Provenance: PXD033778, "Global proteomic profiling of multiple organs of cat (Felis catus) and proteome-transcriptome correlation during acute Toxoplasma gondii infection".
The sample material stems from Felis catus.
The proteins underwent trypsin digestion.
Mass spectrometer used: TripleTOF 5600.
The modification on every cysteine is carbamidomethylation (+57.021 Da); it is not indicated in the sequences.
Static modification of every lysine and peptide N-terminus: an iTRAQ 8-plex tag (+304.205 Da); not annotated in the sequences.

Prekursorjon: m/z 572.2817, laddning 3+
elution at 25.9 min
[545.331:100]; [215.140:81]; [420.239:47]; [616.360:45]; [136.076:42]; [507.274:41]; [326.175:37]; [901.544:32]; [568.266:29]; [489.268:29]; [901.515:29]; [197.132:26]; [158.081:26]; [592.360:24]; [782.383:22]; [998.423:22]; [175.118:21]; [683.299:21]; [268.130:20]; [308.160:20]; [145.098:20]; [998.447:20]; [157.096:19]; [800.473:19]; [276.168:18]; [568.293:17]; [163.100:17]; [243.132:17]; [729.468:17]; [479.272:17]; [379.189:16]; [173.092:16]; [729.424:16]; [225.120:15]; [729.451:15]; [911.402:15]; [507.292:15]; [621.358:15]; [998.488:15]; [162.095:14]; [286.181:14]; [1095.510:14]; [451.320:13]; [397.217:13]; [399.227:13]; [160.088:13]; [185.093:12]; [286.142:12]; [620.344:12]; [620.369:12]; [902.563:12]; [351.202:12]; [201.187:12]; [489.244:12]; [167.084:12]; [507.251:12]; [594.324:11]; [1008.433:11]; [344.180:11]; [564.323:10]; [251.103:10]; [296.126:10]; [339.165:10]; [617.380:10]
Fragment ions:
- 136.076: imm(Y)
- 175.118: y1+
- 276.168: y2+
- 420.239: b1+
- 479.272: a2+
- 489.268: b2-H2O+
- 507.274: b2+
- 568.266: y4+
- 592.360: a3+
- 620.344: b3+
- 683.299: y5+
- 782.383: y6+
- 911.402: y7+
- 998.447: y8+
- 1095.510: y9+
Shortlist:
1) DSIPSEVDYETR (confidence 99%)
PTMs: only the fixed ones
Molecular formula: C66[13C]7H115N18[15N]O28
Error: -7.7 ppm
Protein: ubiquitinyl hydrolase 1 (USP24, A0ABI7ZRG4)
Protein's organism: Felis catus
Measured neutral mass: 1713.823 Da
Order taken from the database: Y9-E10